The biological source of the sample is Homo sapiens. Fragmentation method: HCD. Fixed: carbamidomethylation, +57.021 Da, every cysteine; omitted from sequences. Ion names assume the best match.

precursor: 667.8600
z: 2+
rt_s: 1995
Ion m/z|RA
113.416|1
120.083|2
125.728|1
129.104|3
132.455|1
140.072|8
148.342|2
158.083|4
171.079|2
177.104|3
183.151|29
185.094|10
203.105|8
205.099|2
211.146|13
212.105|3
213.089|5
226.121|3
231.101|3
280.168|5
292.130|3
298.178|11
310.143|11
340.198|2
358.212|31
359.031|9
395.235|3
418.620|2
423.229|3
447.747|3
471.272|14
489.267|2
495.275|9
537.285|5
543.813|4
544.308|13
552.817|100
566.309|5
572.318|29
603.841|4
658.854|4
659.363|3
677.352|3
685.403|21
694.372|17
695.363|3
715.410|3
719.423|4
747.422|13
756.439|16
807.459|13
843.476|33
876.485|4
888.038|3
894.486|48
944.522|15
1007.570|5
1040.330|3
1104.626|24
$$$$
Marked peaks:
mz,ion
358.212,y3
495.275,y4
566.309,y5
694.372,y6
807.459,y7
894.486,y8
447.747,y8(2+)
1007.570,y9
1104.626,y10
552.817,y10(2+)
231.101,b2
129.104,y1-H2O
876.485,y8-H2O
543.813,y10-H2O(2+)
544.308,y10-NH3(2+)
213.089,b2-H2O
310.143,b3-H2O
423.229,b4-H2O
203.105,a2
658.854,parent-H2O(2+)
183.151,internal PL-CO
211.146,internal PL
212.105,internal PN
280.168,internal PLS-H2O
298.178,internal PLS
Assignment: ETPLSIQAHPNK
Match confidence: high, 99%
Not ruled out: n/a
Molecular formula: C58H95N17O19 | Monoisotopic mass: 1333.6990 Da | Mass error: +4.8 ppm | Intensity explained: 61% | Source protein: Mannose-6-phosphate isomerase (MPI, P34949) | Location: 104-115 | Organism: Homo sapiens | Precursor neutral mass: 1333.705 Da | Residues the ladder does not order: E1-T2, P10-K12
Likely interfering peptide: GFSTTSAITPAAGR, 2+, precursor 668.85. Ions: b2 205.099, b3 292.130, y5 471.272, y6 572.318, y7 685.403, y8 756.439, y9 843.476, y10 944.522